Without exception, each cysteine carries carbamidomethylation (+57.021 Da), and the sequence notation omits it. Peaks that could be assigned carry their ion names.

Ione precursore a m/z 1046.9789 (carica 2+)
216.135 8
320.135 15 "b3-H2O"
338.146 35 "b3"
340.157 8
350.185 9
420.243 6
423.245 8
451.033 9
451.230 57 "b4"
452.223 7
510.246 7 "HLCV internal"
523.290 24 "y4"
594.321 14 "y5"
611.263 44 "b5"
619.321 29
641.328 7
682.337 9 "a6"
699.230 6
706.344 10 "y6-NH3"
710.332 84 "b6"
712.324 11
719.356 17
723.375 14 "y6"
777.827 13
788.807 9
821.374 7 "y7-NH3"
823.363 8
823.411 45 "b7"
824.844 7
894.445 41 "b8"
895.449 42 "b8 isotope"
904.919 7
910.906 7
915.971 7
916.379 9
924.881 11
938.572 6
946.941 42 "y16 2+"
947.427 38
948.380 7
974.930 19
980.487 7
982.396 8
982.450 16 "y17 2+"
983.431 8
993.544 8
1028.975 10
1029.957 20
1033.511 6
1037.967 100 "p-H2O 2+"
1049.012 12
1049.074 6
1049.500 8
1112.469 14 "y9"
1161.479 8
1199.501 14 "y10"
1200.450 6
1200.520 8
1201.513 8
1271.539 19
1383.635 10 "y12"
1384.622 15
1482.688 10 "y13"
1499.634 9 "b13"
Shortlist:
1) EAHLCVLASNCDEANYVK (confidence 0.99)
Mods: only the fixed ones | Calculated mass: 2091.9354 Da | Precursor error: +3.8 ppm | Intensity explained: 61% | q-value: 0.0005

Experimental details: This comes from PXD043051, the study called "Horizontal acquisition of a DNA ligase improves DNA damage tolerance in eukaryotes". The specimen is from Adineta vaga. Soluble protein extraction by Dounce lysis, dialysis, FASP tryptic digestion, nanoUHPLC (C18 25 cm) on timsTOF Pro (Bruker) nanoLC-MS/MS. Recorded for this sample: material: whole animal soluble protein extract. The enzyme used for digestion was trypsin. Measurements were performed with timsTOF Pro as the instrument.